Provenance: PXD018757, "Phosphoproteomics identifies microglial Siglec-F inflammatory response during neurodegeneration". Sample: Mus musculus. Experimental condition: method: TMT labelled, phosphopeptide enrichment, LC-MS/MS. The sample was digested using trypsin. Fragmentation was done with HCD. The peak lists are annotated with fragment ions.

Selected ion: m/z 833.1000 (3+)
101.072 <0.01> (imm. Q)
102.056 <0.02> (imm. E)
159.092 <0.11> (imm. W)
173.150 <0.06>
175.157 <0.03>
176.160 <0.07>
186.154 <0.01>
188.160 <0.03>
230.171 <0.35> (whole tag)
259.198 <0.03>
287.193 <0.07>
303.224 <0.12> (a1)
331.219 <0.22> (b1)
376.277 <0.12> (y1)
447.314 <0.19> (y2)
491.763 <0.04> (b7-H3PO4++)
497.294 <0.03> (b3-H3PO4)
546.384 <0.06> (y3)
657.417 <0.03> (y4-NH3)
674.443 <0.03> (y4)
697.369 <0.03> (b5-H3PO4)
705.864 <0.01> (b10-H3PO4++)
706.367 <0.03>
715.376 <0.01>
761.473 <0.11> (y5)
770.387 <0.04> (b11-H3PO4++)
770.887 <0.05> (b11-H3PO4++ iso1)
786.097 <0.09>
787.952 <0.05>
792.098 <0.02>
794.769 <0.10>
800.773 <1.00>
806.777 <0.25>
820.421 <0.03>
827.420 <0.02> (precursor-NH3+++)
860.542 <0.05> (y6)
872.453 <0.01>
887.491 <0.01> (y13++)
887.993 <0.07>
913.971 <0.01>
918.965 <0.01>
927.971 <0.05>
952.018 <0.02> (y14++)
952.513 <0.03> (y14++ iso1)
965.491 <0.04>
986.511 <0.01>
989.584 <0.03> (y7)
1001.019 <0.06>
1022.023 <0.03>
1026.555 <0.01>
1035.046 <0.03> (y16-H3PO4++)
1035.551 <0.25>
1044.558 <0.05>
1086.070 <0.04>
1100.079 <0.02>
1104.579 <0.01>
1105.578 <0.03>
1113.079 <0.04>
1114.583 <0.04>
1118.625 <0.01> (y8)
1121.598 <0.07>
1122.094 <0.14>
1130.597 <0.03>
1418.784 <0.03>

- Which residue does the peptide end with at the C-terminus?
  Residue: lysine (K).

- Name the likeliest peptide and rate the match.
  [+229.1629]-TPS[+79.9663]EAERWLEEVSQVAK[+229.1629] (confidence 0.99)

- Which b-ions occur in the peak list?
  b1.

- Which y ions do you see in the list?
  y1, y2, y3, y4, y5, y6, y7, y8, y13 and y14.